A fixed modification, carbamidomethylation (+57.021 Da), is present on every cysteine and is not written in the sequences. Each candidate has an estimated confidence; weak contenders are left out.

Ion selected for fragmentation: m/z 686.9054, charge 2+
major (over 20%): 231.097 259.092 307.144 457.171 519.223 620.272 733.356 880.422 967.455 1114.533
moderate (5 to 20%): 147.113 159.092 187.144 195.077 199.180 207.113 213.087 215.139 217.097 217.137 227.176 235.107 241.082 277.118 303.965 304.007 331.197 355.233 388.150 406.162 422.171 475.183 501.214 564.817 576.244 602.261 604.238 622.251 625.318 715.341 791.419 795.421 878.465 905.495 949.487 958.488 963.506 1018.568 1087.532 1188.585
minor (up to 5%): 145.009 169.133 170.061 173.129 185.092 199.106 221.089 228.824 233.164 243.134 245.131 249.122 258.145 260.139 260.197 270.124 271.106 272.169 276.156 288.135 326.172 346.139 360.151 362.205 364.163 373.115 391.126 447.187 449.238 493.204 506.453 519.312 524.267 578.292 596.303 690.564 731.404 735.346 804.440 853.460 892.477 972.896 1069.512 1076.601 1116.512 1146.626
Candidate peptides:
- LLQLTSQSIEIK, 0.90
Modified residues: none
Formula: C61H109N15O20
Precursor mass error: -0.8 ppm
Explained intensity: 7%
Bond coverage: 6 of 11
Protein match: Phospholipase D family member 5 (PLD5, E1BJN9)
Protein positions: 173-184
Precursor neutral mass: 1371.796 Da
Annotated peaks:
ion	m/z
y1	147.11
a2	199.18
b2	227.18
y2	260.20
b3	355.23
y10-H2O²⁺	564.82
y7	804.44
y8	905.50
y9	1018.57
y10	1146.63
Likely interfering peptide: EEFSFLTPDCK (2+), giving b2 259.09, y2 307.14, b3 406.16, y3 422.17, y4 519.22, y5 620.27, y6 733.36, y7 880.42, y8 967.46

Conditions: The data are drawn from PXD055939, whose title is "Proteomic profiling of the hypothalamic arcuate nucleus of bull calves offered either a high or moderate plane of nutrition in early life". Taxon: Bos taurus. Sample conditions: material: hypothalamic arcuate nucleus. Digestion protease: trypsin. Spectra were acquired by HCD fragmentation; the instrument was Q Exactive HF.